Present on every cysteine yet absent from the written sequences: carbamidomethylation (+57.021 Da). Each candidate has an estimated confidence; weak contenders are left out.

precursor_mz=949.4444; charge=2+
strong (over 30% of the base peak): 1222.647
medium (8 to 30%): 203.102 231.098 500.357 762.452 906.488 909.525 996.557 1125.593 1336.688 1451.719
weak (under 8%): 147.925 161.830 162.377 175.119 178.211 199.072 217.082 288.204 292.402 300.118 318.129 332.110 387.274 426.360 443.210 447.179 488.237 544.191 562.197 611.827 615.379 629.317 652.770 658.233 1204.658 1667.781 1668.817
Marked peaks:
175.119 y1 +R
288.204 y2 +I
387.274 y3 +V
500.357 y4 +L
615.379 y5 +D
762.452 y6 +F
909.525 y7 +F
996.557 y8 +S
1125.593 y9 +E
1222.647 y10 +P
611.827 y10 2+
1336.688 y11 +N
1451.719 y12 +D
1667.781 y14 +SE
231.098 b2 +TE
318.129 b3 +S
447.179 b4 +E
562.197 b5 +D
300.118 b3-H2O
544.191 b5-H2O
658.233 b6-H2O
203.102 a2
199.072 int ES-H2O
217.082 int ES
332.110 int SED
Candidates, best first: {"TESEDNPESFFDLVIR": "weak", "TESEDNPESFFDLVLR": "weak"}
Observed mass: 1896.874 Da

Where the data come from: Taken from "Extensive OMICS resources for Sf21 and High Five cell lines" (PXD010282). The study covers Spodoptera frugiperda and Trichoplusia ni. Sample details: strain: High Five; material: cells; extract: tryptic peptides, high pH reversed-phase prefractionated; method: MaxQuant Andromeda peak list, HCD FTMS. The digesting enzyme was trypsin. Processing: isotope clusters collapsed and converted to charge 1; other peaks left as measured.